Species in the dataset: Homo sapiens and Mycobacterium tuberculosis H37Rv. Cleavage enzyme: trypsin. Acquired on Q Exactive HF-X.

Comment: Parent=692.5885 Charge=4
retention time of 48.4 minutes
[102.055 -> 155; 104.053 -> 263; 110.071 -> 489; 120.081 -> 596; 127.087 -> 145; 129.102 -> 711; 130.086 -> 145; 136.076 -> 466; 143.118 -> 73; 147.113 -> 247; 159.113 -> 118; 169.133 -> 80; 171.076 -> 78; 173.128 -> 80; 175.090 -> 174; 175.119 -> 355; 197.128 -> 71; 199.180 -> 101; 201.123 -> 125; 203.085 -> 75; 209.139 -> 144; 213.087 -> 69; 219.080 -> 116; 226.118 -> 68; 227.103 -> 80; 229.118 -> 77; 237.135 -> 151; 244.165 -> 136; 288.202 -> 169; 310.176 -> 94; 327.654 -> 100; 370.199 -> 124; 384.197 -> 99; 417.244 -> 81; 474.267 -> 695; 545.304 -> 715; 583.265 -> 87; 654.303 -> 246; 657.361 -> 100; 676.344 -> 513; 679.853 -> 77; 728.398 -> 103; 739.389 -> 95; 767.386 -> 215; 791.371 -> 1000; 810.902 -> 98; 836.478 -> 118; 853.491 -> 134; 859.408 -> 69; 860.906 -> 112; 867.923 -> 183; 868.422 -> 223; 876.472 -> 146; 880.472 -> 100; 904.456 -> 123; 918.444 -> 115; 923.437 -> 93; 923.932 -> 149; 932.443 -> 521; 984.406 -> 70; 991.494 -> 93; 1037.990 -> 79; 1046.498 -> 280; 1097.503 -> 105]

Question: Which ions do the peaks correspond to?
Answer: 102.06 immonium E, 104.05 immonium M, 110.07 immonium H, 120.08 immonium F, 175.09 a2, 175.12 y1, 201.12 internal ID-CO, 203.09 b2, 229.12 internal ID, 327.65 b6++, 384.20 b7++, 417.24 y3, 474.27 y4, 545.30 y5, 583.27 b5, 654.30 b6, 676.34 y6, 679.85 b13++, 739.39 a7, 767.39 b7, 791.37 y7, 810.90 b15++, 859.41 b16-NH3++, 867.92 b16++, 868.42 b16++ isotope, 880.47 b8, 904.46 y8, 923.44 b17-H2O++, 923.93 b17-NH3++, 932.44 b17++, 1037.99 b19-NH3++, 1046.50 b19++

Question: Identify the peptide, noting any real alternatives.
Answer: AMKDHAILGNIGHFDNEIDMAGLER [high]

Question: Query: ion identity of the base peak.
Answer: That's y7 at m/z 791.371, in other words the last 7 residues (DMAGLER), charge 1+.

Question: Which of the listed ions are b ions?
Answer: b2, b5, b6, b7, b8, b13, b15, b16, b17 and b19.